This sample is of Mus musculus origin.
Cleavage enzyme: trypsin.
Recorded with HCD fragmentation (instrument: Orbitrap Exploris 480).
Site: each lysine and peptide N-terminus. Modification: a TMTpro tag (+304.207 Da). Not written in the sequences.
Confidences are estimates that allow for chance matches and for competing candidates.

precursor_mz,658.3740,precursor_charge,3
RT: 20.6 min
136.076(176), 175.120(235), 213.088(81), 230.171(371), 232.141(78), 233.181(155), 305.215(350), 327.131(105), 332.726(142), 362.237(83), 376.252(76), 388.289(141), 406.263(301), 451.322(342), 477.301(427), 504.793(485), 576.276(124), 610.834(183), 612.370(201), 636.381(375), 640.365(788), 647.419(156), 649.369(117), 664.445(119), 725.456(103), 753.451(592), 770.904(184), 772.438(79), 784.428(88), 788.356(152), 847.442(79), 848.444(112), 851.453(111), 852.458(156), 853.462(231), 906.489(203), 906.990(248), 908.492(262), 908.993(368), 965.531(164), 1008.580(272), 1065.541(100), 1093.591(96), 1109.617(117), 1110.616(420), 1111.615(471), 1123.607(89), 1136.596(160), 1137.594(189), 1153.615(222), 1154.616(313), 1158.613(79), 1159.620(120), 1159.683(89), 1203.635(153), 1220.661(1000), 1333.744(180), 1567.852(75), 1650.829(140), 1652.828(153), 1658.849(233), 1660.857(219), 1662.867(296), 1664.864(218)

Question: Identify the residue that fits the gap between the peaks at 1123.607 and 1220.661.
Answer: Taking the difference yields 97.054, in agreement with proline (P), residue mass 97.053.

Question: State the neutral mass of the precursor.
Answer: Subtract 1.00728 from the m/z and multiply the result by 3: 1972.100 Da.

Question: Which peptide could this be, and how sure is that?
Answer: TAYLPDNTEGRK
Assignment confidence: 0.99

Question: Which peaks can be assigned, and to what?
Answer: 451.322 [y1 +K] | 664.445 [y3 +GR] | 332.726 [y3++] | 1008.580 [y6 +NTE] | 504.793 [y6++] | 1123.607 [y7 +D] | 1220.661 [y8 +P] | 610.834 [y8++] | 1333.744 [y9 +L] | 1567.852 [y11 +AY] | 784.428 [y11++] | 406.263 [b1 +T] | 477.301 [b2 +A] | 640.365 [b3 +Y] | 753.451 [b4 +L] | 965.531 [b6 +PD] | 647.419 [y3-NH3] | 1203.635 [y8-NH3] | 612.370 [a3] | 725.456 [a4] | 213.088 [int(PD)] | 327.131 [int(PDN)] | 136.076 [immonium Y] | 305.215 [whole tag]

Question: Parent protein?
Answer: E3 ubiquitin-protein ligase DTX3L (Dtx3l, Q3UIR3), residues 669 to 680.

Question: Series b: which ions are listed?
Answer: b1, b2, b3, b4 and b6.